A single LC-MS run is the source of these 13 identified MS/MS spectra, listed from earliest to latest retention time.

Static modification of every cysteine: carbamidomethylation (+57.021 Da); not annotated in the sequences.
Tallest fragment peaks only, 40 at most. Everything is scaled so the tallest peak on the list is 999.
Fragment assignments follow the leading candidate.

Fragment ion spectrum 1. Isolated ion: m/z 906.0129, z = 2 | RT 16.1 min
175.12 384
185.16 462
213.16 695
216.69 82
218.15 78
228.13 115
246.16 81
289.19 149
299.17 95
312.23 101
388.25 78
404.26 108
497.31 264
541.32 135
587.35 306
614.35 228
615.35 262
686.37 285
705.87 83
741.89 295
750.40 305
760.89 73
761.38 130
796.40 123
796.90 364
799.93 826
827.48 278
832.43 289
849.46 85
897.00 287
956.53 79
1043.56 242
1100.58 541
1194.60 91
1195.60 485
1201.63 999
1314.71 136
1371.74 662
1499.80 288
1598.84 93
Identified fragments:
175.12,y1+ +R
404.26,y3+ +TK
541.32,y4+ +H
827.48,y7+ +GTK
956.53,y8+ +E
1043.56,y9+ +S
1100.58,y10+ +G
1201.63,y11+ +T
1314.71,y12+ +I
1371.74,y13+ +G
686.37,y13++
1499.80,y14+ +Q
750.40,y14++
799.93,y15++ +V
849.46,y16++ +V
213.16,b2+ +IV
312.23,b3+ +V
497.31,b5+ +QG
741.89,y14-NH3++
185.16,a2+
897.00,parent-H2O++
228.13,internal VQ
Candidates, best first: {"IVVQGITGSEGTKHTKR": "99%"}
PTMs: none
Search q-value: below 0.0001
Neutral mass: 1810.011 Da

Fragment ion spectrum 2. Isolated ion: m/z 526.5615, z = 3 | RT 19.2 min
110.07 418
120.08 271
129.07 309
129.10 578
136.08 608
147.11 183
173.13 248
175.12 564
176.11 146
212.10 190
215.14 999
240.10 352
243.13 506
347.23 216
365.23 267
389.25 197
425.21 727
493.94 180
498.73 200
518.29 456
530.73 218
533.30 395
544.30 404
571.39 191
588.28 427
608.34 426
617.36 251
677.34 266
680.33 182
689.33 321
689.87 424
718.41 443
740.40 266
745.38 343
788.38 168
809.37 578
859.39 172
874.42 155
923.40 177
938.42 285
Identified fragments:
175.12,y1+ +R
425.21,y3+ +SY
588.28,y4+ +Y
689.33,y5+ +T
923.40,y7+ +SM[+15.9949]
530.73,y8++ +H
859.39,y7-CH4SO+
498.73,y8-CH4SO++
240.10,b2-H2O+
110.07,immonium H
136.08,immonium Y
Candidates, best first: {"EQM[+15.9949]LHSM[+15.9949]TYSYR": "99%"}
PTMs: oxidation on M3 and oxidation on M7
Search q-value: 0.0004
Neutral mass: 1576.663 Da

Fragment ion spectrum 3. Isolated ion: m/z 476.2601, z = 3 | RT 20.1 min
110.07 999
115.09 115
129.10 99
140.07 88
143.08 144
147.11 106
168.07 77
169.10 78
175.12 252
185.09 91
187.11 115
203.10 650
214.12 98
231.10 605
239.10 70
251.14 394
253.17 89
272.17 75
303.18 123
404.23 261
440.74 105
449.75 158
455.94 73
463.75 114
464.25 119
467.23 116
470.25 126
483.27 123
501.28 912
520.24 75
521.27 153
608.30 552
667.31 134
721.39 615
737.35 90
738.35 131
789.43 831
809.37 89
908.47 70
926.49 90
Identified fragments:
175.12,y1+ +R
303.18,y3+ +GA
404.23,y4+ +T
501.28,y5+ +P
251.14,y5++
789.43,b7+
926.49,b8+ +H
463.75,b8++
483.27,y5-H2O+
253.17,b2-NH3+
908.47,b8-H2O+
470.25,parent-H2O+++
110.07,immonium H
464.25,b8++ isotope
Candidates, best first: {"IRFVTGDHPTGAR": "90%"}
PTMs: none
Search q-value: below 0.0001
Neutral mass: 1425.758 Da
Further peaks fit a co-eluting peptide: AAAAFETDR [z=2] - b2+ 143.08, b3+ 214.12, y4+ 520.24, y5+ 667.31, y6+ 738.35

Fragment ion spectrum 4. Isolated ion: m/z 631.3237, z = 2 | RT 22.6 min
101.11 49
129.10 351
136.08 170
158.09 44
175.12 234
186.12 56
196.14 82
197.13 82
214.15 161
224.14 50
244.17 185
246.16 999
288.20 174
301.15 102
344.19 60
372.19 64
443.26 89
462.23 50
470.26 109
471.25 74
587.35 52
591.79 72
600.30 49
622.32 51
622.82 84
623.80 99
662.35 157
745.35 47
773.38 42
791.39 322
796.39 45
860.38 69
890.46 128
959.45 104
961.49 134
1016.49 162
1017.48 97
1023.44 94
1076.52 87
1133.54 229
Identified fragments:
175.12,y1+ +R
246.16,y2+ +A
462.23,y4+ +TD
662.35,y6+ +SI
791.39,y7+ +E
890.46,y8+ +V
961.49,y9+ +A
1076.52,y10+ +D
1133.54,y11+ +G
186.12,b2+ +KG
301.15,b3+ +D
372.19,b4+ +A
471.25,b5+ +V
600.30,b6+ +E
1016.49,b10+
158.09,y1-NH3+
773.38,y7-H2O+
101.11,a1+
443.26,a5+
622.32,parent-H2O++
Candidates, best first: {"KGDAVESITDAR": "99%"}
PTMs: none
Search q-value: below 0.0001
Neutral mass: 1260.633 Da

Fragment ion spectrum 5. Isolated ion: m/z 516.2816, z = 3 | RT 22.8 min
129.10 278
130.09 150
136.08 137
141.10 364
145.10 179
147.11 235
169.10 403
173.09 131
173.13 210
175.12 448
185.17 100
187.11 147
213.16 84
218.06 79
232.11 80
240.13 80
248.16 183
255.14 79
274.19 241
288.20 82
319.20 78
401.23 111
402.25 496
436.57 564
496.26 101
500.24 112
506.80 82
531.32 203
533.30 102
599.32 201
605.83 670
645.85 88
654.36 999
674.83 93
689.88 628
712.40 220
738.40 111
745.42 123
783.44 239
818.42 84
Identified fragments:
175.12,y1+ +R
605.83,y11++
654.36,y12++ +P
436.57,y12+++
689.88,y13++ +A
738.40,y14++ +P
169.10,b2+ +AP
240.13,b3+ +A
533.30,b6+ +PPV
255.14,y2-NH3+
645.85,y12-NH3++
141.10,a2+
187.11,internal SV
Candidates, best first: {"APAPPVRPESSSVPR": "90%"}
PTMs: none
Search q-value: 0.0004
Neutral mass: 1545.823 Da
Further peaks fit a co-eluting peptide: RDDIVLATK [z=2] - y1+ 147.11, y2+ 248.16, y3+ 319.20, b5+ 599.32, b6+ 712.40, b7+ 783.44

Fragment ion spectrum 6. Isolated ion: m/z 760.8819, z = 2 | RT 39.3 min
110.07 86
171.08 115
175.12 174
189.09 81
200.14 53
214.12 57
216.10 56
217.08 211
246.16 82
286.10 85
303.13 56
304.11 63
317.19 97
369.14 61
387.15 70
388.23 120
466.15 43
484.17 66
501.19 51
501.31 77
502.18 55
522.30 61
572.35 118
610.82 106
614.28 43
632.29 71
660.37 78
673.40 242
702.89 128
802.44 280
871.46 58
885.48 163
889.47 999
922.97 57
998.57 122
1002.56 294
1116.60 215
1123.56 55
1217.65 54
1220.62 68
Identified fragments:
175.12,y1+ +R
246.16,y2+ +A
317.19,y3+ +A
388.23,y4+ +A
501.31,y5+ +L
572.35,y6+ +A
673.40,y7+ +T
802.44,y8+ +E
889.47,y9+ +S
1002.56,y10+ +L
1116.60,y11+ +N
1217.65,y12+ +T
217.08,b2+ +TD
304.11,b3+ +S
632.29,b6+ +TNL
871.46,y9-H2O+
286.10,b3-H2O+
387.15,b4-H2O+
501.19,b5-H2O+
502.18,b5-NH3+
614.28,b6-H2O+
189.09,a2+
214.12,internal AAA
216.10,internal TN
303.13,internal STN
Candidates, best first: {"TDSTNLSETALAAAR": "99%"}
PTMs: none
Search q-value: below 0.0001
Neutral mass: 1519.749 Da

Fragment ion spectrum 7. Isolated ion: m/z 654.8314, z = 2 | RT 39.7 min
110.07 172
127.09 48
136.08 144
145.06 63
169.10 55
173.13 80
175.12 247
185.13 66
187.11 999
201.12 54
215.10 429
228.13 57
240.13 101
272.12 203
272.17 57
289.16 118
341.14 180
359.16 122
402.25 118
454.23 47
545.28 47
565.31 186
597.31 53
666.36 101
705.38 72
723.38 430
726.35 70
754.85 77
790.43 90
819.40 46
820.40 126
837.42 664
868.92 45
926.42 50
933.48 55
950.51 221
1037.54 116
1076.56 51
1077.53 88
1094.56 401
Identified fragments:
175.12,y1+ +R
289.16,y2+ +N
402.25,y3+ +L
565.31,y4+ +Y
666.36,y5+ +T
723.38,y6+ +G
837.42,y7+ +N
950.51,y8+ +L
1037.54,y9+ +S
1094.56,y10+ +G
215.10,b2+ +DV
272.12,b3+ +G
359.16,b4+ +S
820.40,y7-NH3+
933.48,y8-NH3+
1076.56,y10-H2O+
1077.53,y10-NH3+
341.14,b4-H2O+
454.23,b5-H2O+
187.11,a2+
145.06,internal GS
173.13,internal SL-CO
201.12,internal SL
228.13,internal LN
136.08,immonium Y
Candidates, best first: {"DVGSLNGTYLNR": "99%"}
PTMs: none
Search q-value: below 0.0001
Neutral mass: 1307.648 Da

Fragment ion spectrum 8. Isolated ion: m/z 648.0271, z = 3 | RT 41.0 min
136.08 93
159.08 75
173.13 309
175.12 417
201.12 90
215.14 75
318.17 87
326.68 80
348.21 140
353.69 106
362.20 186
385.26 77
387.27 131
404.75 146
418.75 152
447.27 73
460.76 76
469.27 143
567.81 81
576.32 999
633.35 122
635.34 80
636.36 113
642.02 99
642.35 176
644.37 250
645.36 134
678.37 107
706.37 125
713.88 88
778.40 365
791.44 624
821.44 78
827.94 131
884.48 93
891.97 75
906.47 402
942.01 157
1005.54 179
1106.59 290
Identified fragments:
175.12,y1+ +R
387.27,y3+ +VL
644.37,y6+ +GAE
791.44,y7+ +F
906.47,y8+ +D
1005.54,y9+ +V
1106.59,y10+ +T
326.68,b5++
362.20,b6++ +A
418.75,b7++ +I
469.27,b8++ +T
576.32,b10++ +VD
678.37,b12++ +FG
713.88,b13++ +A
778.40,b14++ +E
827.94,b15++ +V
884.48,b16++ +L
635.34,b5-NH3+
318.17,b5-NH3++
706.37,b6-NH3+
353.69,b6-NH3++
460.76,b8-NH3++
567.81,b10-NH3++
642.02,parent-H2O+++
642.35,parent-NH3+++
173.13,internal TV-CO
201.12,internal TV
215.14,internal IT
Candidates, best first: {"RRPNQAITVDFGAEVLR": "99%"}
PTMs: none
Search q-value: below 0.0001
Neutral mass: 1941.059 Da

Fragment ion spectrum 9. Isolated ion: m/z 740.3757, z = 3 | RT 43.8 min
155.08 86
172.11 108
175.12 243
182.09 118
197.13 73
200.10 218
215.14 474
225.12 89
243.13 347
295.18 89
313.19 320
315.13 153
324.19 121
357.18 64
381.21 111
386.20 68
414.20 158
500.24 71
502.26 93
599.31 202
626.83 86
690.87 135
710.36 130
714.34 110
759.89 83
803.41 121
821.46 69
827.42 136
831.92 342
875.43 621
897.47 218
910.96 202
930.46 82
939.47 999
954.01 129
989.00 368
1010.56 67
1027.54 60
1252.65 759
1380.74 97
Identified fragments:
175.12,y1+ +R
502.26,y8++
710.36,y12++
759.89,y13++ +V
803.41,y14++ +S
831.92,y15++ +G
875.43,y16++ +S
910.96,y17++ +A
939.47,y18++ +G
989.00,y19++ +V
243.13,b2+ +EL
930.46,y18-H2O++
225.12,b2-H2O+
324.19,b3-H2O+
381.21,b4-H2O+
215.14,a2+
Candidates, best first: {"ELVGASGSVTTVDIDREVTDR": "99%"}
PTMs: none
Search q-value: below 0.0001
Neutral mass: 2218.105 Da
Further peaks fit a co-eluting peptide: QAIIGADAVKPGATVIDVGMHR [z=3] - b2+ 200.10, b3+ 313.19, y5+ 599.31, y6+ 714.34, y7+ 827.42, y9+ 1027.54, y12+ 1252.65, y13+ 1380.74

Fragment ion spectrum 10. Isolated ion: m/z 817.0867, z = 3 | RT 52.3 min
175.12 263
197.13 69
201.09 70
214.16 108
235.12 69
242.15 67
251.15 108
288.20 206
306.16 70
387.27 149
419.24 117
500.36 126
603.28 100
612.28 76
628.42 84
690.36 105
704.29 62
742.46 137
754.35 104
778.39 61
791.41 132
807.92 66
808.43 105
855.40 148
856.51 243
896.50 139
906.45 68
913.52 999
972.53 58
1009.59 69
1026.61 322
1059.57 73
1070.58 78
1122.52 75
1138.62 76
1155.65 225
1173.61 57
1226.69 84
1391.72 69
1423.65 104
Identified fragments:
175.12,y1+ +R
288.20,y2+ +I
387.27,y3+ +V
500.36,y4+ +L
628.42,y5+ +Q
742.46,y6+ +N
913.52,y8+ +GN
1026.61,y9+ +L
1155.65,y10+ +E
1226.69,y11+ +A
306.16,b3+ +APH
419.24,b4+ +L
778.39,b7+ +PFD
906.45,b8+ +Q
1122.52,b10+ +TD
612.28,b11++ +T
1423.65,b13+ +AE
896.50,y8-NH3+
1009.59,y9-NH3+
1138.62,y10-NH3+
603.28,b11-H2O++
201.09,internal AE
214.16,internal QL-CO
235.12,internal PH
242.15,internal QL
251.15,internal HL
704.29,internal PFDQTD
Candidates, best first: {"APHLPFDQTDTAELGNNQLVIR": "99%"}
PTMs: none
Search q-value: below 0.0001
Neutral mass: 2448.238 Da

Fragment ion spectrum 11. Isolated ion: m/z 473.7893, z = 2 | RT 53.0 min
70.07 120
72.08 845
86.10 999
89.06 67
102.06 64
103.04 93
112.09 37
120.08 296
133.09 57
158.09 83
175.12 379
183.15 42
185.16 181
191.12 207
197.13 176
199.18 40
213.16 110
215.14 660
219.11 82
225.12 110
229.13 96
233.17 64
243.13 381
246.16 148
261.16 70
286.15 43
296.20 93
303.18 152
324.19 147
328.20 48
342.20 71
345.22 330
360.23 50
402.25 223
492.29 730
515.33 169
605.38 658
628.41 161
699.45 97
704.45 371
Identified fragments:
175.12,y1+ +R
246.16,y2+ +A
345.22,y3+ +V
492.29,y4+ +F
605.38,y5+ +L
704.45,y6+ +V
243.13,b2+ +EL
342.20,b3+ +V
158.09,y1-NH3+
229.13,y2-NH3+
328.20,y3-NH3+
225.12,b2-H2O+
324.19,b3-H2O+
102.06,a1+
215.14,a2+
185.16,internal LV-CO
213.16,internal LV
233.17,internal LF-CO
261.16,internal LF
360.23,internal VLF
72.08,immonium V
86.10,immonium L/I
112.09,immonium R-NH3
120.08,immonium F
Candidates, best first: {"ELVLFVAR": "99%"}
PTMs: none
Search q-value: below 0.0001
Neutral mass: 945.564 Da

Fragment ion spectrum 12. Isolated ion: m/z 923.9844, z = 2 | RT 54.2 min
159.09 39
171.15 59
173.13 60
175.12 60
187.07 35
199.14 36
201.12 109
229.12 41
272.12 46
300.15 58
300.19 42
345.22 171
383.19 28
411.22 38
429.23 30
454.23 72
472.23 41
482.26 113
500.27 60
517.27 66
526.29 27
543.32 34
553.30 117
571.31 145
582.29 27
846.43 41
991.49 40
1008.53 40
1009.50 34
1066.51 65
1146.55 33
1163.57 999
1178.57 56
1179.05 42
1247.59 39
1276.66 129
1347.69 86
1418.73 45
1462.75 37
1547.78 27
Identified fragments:
175.12,y1+ +R
345.22,y3+ +LG
517.27,y5+ +GD
846.43,y8+ +TVE
1009.50,y9+ +Y
1163.57,y11+ +PG
582.29,y11++
1276.66,y12+ +L
1347.69,y13+ +A
1418.73,y14+ +A
1547.78,y15+ +E
201.12,b2+ +SL
300.19,b3+ +V
429.23,b4+ +E
500.27,b5+ +A
571.31,b6+ +A
991.49,y9-H2O+
1146.55,y11-NH3+
411.22,b4-H2O+
482.26,b5-H2O+
553.30,b6-H2O+
173.13,a2+
543.32,a6+
187.07,internal EG
229.12,internal VE
272.12,internal EAA
300.15,internal VEA
Candidates, best first: {"SLVEAALPGYTVEGDLGR": "99%"}
PTMs: none
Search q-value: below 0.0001
Neutral mass: 1845.954 Da

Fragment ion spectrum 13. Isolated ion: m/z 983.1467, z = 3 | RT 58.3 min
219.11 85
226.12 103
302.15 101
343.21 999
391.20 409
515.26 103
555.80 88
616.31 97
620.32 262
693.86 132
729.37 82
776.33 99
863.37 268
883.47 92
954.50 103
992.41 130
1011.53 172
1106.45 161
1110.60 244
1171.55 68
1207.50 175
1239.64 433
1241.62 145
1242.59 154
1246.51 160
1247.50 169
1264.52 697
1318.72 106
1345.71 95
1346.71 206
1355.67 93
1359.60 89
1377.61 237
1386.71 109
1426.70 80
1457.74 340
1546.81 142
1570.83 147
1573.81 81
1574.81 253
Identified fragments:
343.21,y3+ +PAR
515.26,y5+ +GD
616.31,y6+ +T
776.33,y7+ +C
863.37,y8+ +S
992.41,y9+ +E
1106.45,y10+ +N
1207.50,y11+ +T
1264.52,y12+ +G
1377.61,y13+ +L
219.11,b2+ +AF
883.47,b8+
954.50,b9+ +A
1011.53,b10+ +G
1110.60,b11+ +V
555.80,b11++
1239.64,b12+ +E
620.32,b12++
1386.71,b13+ +F
693.86,b13++
1457.74,b14+ +A
729.37,b14++
1570.83,b15+ +I
1246.51,y12-H2O+
1247.50,y12-NH3+
1359.60,y13-H2O+
Candidates, best first: {"AFAELLHTAGVEFAILGTNESCTGDPAR": "99%"}
PTMs: only the fixed ones
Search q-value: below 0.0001
Neutral mass: 2946.418 Da

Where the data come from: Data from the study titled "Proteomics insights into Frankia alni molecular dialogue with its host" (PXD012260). Organism: Frankia alni ACN14a. The sample: strain: ACN14a. Proteins were subjected to digestion with trypsin. Recorded on Q Exactive.